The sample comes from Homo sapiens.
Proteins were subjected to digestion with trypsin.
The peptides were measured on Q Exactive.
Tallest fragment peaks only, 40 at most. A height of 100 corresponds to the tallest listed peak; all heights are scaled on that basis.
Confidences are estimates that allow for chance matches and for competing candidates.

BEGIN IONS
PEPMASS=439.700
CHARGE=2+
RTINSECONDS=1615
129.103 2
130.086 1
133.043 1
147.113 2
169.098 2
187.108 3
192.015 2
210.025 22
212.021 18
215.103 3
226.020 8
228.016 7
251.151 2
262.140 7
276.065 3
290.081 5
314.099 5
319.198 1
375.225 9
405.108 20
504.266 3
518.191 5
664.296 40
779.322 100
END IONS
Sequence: VDC[Carbamidomethyl]EIDK
Certainty: 99%
Modifications: carbamidomethylation on C3 | Formula: C35H59N9O15S | Matched intensity: 75% | Observed mass: 877.385 Da | Order taken from the database: none
Assigned peaks:
779.322 y6
664.296 y5
405.108 int. DC[Carbamidomethyl]E
375.225 y3
262.140 y2
290.081 int. C[Carbamidomethyl]E
518.191 int. DC[Carbamidomethyl]EI
504.266 y4
187.108 a2
276.065 int. DC[Carbamidomethyl]
215.103 b2
147.113 y1
129.103 y1-18
133.043 immonium C(cam)
130.086 y1-17